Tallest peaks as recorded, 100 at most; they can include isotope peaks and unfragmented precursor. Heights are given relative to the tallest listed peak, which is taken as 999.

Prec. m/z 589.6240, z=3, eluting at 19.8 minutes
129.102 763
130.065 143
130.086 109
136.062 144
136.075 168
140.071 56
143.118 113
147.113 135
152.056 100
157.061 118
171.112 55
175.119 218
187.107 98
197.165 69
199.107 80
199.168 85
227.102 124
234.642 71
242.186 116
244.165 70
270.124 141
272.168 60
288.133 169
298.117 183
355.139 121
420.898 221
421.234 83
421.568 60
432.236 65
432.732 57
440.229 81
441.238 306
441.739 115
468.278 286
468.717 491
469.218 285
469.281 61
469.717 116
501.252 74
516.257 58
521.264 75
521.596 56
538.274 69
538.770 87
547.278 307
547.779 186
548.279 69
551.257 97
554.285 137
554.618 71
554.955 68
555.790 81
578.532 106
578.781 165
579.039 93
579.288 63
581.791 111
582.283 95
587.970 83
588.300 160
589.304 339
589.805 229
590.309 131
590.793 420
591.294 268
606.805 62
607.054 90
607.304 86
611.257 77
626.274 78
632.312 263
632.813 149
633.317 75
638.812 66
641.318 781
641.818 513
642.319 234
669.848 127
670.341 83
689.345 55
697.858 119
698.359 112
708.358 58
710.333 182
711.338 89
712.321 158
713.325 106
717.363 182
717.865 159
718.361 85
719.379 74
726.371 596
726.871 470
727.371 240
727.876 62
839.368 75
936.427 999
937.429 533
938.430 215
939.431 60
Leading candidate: EWGLTSPDANIDHRR, 99%
Chemical formula: C75H115N25O25
Monoisotopic mass: 1765.8496 Da
Precursor mass error: +0.3 ppm
Bonds covered: 7 of 14
Protein match: DUF1287 domain-containing protein (CCNA_01443, A0A0H3C837)
Residues the ladder does not order: E1-W2, T5-S6, P7-D8, A9-D12, H13-R14
Marked peaks: y1 175.119; y3(2+) 234.642; a2 288.133; b2-18 298.117; b3-18 355.139; y7-18(2+) 432.236; y7(2+) 441.238; y7(2+)+i 441.739; y3 468.278; y3+i 469.281; y9-18(2+) 538.274; y9-17(2+) 538.770; y9(2+) 547.278; y9(2+)+i 547.779; y9(2+)+2i 548.279; y10-18(2+) 581.791; y10-17(2+) 582.283; int(PDANID) 626.274; y11-18(2+) 632.312; y11-18(2+)+i 632.813; y11-18(2+)+2i 633.317; y11(2+) 641.318; y11(2+)+i 641.818; y11(2+)+2i 642.319; y12-17(2+) 689.345; y12(2+) 697.858; y12(2+)+i 698.359; y13-18(2+) 717.363; y13-18(2+)+i 717.865; y13-18(2+)+2i 718.361; y13(2+) 726.371; y13(2+)+i 726.871; y13(2+)+2i 727.371; y13(2+)+3i 727.876

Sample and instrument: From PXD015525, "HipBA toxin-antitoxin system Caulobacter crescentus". organism=Caulobacter vibrioides NA1000. The study examines three hipBA toxin-antitoxin modules in Caulobacter crescentus and their role in antibiotic persistence and phosphorylation of aminoacyl-tRNA synthetases. These runs are an initial phosphoproteome of unstressed wild-type NA1000 in exponential growth, analysed as strong cation exchange fractions enriched for phosphopeptides. Recorded for this sample: strain: NA1000; material: cells; genotype: wild type; time: exponential phase; medium: PYE; extract: SCX fraction, IMAC phosphopeptide enrichment. Protein cleavage by trypsin. Instrument used: Q Exactive. Fragmentation used: HCD.